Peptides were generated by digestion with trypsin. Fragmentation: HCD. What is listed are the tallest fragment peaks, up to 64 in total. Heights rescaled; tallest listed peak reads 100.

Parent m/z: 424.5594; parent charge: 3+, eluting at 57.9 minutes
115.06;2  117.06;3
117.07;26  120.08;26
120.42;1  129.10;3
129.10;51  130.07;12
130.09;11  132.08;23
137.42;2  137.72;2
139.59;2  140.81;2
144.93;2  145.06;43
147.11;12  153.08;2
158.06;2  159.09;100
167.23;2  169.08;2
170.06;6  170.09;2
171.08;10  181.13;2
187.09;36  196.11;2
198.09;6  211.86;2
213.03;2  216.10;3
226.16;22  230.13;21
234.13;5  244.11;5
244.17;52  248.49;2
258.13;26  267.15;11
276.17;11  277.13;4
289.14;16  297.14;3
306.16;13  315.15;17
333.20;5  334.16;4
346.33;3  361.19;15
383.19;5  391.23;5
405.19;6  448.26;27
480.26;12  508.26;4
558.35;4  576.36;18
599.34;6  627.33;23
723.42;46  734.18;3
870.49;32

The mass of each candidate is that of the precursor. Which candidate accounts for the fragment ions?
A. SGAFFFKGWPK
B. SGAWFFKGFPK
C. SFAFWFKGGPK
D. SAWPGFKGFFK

(B)

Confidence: 0.99
Labelled peaks: 117.07 [a(2)] | 120.08 [imm F] | 129.10 [y(1)-H2O] | 130.09 [y(1)-NH3] | 145.06 [b(2)] | 147.11 [y(1)] | 159.09 [imm W] | 198.09 [b(3)-H2O] | 216.10 [b(3)] | 226.16 [y(2)-H2O] | 230.13 [internal AW-CO] | 244.17 [y(2)] | 258.13 [internal AW] | 276.17 [internal FK] | 306.16 [internal WF-CO] | 315.15 [internal GAW] | 333.20 [internal FKG] | 334.16 [internal WF] | 391.23 [y(3)] | 405.19 [internal AWF] | 448.26 [y(4)] | 480.26 [internal FFKG] | 576.36 [y(5)] | 723.42 [y(6)] | 870.49 [y(7)]